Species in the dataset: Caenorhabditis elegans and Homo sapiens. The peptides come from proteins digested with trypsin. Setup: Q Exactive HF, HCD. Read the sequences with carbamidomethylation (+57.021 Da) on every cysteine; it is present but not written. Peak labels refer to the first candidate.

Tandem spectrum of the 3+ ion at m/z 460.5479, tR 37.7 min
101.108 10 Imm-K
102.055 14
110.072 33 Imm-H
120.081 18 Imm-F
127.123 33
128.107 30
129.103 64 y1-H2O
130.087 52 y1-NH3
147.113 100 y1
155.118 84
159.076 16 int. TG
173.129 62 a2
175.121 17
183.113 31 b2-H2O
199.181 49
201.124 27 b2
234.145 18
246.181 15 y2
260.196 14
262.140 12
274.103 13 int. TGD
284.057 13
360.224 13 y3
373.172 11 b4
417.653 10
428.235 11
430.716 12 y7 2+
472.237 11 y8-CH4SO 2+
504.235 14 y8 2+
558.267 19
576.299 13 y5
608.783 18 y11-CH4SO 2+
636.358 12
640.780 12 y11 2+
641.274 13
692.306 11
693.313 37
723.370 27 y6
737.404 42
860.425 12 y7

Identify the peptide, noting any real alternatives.
VTGDM(+15.99)HFTDNVK
How sure: 99%

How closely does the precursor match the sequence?
+2.3 ppm, based on a calculated m/z of 460.5468.

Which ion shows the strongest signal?
The peak at m/z 147.113 comes from y1, that is, the last residue (K), charge 1+.

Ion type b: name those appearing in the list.
b2 and b4.